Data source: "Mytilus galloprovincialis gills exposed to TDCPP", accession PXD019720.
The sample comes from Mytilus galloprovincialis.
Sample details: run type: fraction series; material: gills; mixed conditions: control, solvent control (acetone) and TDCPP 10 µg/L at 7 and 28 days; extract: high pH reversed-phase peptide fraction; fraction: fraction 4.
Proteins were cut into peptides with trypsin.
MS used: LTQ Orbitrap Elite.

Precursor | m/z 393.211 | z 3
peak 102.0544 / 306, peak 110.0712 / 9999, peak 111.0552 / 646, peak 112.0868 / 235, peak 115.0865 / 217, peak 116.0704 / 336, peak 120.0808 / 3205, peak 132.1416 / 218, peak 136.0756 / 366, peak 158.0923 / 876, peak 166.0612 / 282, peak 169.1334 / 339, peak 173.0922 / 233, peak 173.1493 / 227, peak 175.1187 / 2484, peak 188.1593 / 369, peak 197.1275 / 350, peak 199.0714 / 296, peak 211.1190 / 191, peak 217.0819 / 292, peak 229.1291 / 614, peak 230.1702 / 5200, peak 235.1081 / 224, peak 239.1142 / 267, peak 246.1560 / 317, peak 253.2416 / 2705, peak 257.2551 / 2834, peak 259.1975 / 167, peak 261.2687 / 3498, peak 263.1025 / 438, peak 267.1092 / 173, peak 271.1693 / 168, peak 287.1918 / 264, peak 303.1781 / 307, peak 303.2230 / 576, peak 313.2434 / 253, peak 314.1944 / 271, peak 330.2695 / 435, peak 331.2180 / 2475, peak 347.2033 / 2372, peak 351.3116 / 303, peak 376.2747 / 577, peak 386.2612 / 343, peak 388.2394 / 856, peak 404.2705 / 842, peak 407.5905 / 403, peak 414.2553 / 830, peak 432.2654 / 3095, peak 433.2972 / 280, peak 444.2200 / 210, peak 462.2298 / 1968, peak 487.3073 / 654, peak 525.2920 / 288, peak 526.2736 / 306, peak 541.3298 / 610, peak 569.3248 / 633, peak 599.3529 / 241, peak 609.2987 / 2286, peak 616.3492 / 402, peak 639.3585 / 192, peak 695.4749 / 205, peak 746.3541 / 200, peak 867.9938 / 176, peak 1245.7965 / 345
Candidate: (tmt)-TTHFDTAR (very strong, 99%)
Modifications: a TMT 6/10/11-plex tag on the N-terminus | Formula: C48[13C]4H81N14[15N]O16 | Monoisotopic mass: 1176.6090 Da | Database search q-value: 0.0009 | Protein's organism: Mytilus galloprovincialis | Measured neutral mass: 1176.611 Da
Annotated peaks:
imm. H: 110.07
imm. R-NH3: 112.09
imm. F: 120.08
y1-NH3: 158.09
TA internal: 173.09
y1: 175.12
DT-H2O internal: 199.07
TH-CO internal: 211.12
DT internal: 217.08
y2-NH3: 229.13
intact tag: 230.17
FD-CO internal: 235.11
TH internal: 239.11
y2: 246.16
FD internal: 263.10
a1: 303.22
b1: 331.22
y3: 347.20
a2: 404.27
b2-H2O: 414.26
b2: 432.27
y4-H2O: 444.22
y4: 462.23
a3: 541.33
b3: 569.32
y5: 609.30
y6: 746.35